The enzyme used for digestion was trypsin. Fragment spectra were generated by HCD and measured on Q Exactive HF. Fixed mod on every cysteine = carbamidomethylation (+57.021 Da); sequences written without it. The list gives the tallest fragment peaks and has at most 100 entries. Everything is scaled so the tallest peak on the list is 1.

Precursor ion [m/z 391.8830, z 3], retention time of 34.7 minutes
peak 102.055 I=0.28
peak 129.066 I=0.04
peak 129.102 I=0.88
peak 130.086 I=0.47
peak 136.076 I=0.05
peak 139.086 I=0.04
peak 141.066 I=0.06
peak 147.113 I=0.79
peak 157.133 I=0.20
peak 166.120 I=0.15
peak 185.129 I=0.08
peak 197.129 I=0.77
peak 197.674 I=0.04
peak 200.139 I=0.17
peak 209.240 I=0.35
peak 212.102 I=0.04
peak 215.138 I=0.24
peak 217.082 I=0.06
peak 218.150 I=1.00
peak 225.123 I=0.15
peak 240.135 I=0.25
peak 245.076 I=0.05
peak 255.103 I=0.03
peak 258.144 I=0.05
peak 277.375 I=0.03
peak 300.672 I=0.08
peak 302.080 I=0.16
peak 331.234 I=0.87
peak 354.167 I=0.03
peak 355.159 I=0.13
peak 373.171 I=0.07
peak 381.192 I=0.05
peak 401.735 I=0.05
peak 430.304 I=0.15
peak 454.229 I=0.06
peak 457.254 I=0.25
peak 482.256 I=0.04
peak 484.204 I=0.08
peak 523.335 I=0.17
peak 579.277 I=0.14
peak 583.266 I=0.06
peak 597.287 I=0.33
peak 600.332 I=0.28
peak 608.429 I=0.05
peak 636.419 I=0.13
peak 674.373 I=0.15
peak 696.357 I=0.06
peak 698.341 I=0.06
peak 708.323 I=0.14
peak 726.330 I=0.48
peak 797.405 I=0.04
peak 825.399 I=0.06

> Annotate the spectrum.
y1 +K	147.113
y2 +A	218.150
y3 +I	331.234
y3^2	166.120
y4 +V	430.304
y6 +DE	674.373
y7^2 +K	401.735
y1-H2O	129.102
y1-NH3	130.086
y2-H2O	200.139
y8-H2O^2	457.254
b2-H2O	225.123
b3-H2O	354.167
b4-H2O	482.256
b5-H2O	597.287
b6-H2O	726.330
b7-H2O	825.399
a1	102.055
a2	215.138
int(IA-CO)	157.133
int(IA)	185.129
int(DE-CO)	217.082
int(EK-H2O)	240.135
int(DE)	245.076
int(EK)	258.144
int(EKD-H2O)	355.159
int(EKD)	373.171

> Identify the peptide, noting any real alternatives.
ELEKDEVIAK (99%)